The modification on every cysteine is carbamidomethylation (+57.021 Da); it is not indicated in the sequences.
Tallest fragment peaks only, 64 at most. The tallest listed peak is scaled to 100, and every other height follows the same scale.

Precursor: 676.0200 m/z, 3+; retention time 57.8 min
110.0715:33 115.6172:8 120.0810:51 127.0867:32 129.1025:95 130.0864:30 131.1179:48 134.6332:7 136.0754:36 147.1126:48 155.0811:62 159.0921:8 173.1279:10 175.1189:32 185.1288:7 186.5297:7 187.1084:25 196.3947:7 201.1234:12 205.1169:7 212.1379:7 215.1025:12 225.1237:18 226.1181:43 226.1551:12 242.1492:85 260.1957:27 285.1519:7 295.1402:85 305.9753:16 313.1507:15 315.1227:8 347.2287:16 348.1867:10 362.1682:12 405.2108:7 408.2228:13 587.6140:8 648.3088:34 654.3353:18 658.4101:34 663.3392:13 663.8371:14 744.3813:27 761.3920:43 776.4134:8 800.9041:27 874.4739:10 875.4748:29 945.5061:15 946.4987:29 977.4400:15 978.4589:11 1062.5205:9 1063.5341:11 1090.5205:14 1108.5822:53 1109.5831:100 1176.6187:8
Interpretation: (+26.02)-AGASIIGVNCHFDPTISLK
ID confidence: fairly high, 90%
Mods: an acetaldehyde adduct on the N-terminus
Matched intensity: 41%
Bonds covered: 8 of 18
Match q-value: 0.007
Species: Homo sapiens
Fragment matches: y1 at 147.1126, y2 at 260.1957, y3 at 347.2287, y6 at 658.4101, y14^2 at 800.9041, b2 at 155.0811, b3 at 226.1181, b4 at 313.1507, y1-H2O at 129.1025, y1-NH3 at 130.0864, b4-H2O at 295.1402, b5-H2O at 408.2228, a2 at 127.0867, imm. H at 110.0715, imm. F at 120.0810

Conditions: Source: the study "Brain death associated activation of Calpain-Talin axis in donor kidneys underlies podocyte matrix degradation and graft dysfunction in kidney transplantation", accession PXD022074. The biological material was derived from Homo sapiens. The protein sample was treated with trypsin for digestion. Which instrument? Q Exactive HF.